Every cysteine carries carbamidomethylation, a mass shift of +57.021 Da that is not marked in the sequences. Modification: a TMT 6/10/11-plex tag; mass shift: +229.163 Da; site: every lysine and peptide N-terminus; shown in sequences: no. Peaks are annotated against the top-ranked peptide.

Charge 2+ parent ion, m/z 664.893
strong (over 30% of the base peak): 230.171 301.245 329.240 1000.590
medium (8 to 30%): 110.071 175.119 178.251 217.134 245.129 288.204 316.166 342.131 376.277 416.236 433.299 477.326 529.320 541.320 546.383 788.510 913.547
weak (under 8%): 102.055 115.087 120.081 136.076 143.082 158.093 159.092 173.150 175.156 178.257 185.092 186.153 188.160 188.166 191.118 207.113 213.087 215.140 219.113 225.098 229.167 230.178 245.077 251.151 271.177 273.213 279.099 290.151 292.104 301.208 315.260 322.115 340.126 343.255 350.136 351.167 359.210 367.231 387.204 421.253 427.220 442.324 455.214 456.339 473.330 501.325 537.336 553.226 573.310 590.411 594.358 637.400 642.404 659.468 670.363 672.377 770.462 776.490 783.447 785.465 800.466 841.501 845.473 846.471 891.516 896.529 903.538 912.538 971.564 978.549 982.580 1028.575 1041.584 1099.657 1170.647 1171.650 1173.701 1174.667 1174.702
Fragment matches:
230.171	cleaved tag
416.236	b2
288.204	y2
175.119	y1
913.547	y8
529.320	b3
642.404	b4
770.462	b5
841.501	b6
271.177	y2-NH3
912.538	b7
158.093	y1-NH3
800.466	y7
896.529	y8-NH3
1028.575	y9
273.213	a1
1041.584	b8
301.208	b1
102.055	immonium E
501.325	a3
Candidate: ADLIQAAELR, probable, 90%
PTMs: only the fixed ones; Matched intensity: 28%; Bond coverage: 9 of 9; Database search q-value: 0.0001; Source protein: o-succinylbenzoate synthase (menC, B8FTZ2); Neutral mass: 1327.771 Da; Residues the ladder does not order: none

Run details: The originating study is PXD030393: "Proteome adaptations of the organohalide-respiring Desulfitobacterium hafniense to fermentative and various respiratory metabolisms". Species of origin: Desulfitobacterium hafniense DCB-2. Sample details: strain: DCB-2; material: cells; extract: OFF-Gel peptide fraction; fraction: 01. Protease: trypsin. Instrument and fragmentation method: Orbitrap Fusion Lumos, HCD.